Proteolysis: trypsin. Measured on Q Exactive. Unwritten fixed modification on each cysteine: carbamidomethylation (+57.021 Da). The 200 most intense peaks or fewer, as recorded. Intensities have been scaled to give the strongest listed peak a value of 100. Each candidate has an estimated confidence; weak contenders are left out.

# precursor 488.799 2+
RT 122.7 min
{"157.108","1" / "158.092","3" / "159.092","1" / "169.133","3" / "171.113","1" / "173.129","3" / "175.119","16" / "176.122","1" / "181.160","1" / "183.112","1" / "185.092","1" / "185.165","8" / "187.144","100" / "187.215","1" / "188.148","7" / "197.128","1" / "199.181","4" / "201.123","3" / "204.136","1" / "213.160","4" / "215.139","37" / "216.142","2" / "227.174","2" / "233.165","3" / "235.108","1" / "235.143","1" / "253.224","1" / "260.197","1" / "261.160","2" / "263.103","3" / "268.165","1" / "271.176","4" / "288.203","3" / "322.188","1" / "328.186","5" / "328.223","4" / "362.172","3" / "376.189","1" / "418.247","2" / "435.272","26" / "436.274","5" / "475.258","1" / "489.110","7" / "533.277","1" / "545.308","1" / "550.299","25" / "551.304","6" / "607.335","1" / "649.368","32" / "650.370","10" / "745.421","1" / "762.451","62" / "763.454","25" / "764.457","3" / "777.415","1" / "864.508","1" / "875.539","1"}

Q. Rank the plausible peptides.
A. TLLVDFLR
P(correct): 99%

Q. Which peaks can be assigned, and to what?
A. y1 175.119 | y2 288.203 | y3 435.272 | y4 550.299 | y5 649.368 | y6 762.451 | y7 875.539 | b2 215.139 | b3 328.223 | y1-H2O 157.108 | y1-NH3 158.092 | y2-NH3 271.176 | y3-NH3 418.247 | y4-NH3 533.277 | y6-NH3 745.421 | b2-H2O 197.128 | a2 187.144 | internal LV-CO 185.165 | internal LL-CO 199.181 | internal LV 213.160 | internal LL 227.174 | internal FL-CO 233.165 | internal DF-CO 235.108 | internal FL 261.160 | internal DF 263.103 | internal LVD 328.186 | internal VDF 362.172 | internal DFL 376.189 | internal LVDF 475.258 | y1 iso1 176.122 | a2 iso1 188.148 | b2 iso1 216.142 | y3 iso1 436.274 | y4 iso1 551.304 | y5 iso1 650.370 | y6 iso1 763.454 | y6 iso2 764.457

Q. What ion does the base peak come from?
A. The ion at m/z 187.144 is a2, corresponding to the first 2 residues (TL), charge 1+, minus CO.

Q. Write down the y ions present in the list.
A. y1, y2, y3, y4, y5, y6 and y7.

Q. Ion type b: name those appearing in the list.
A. b2 and b3.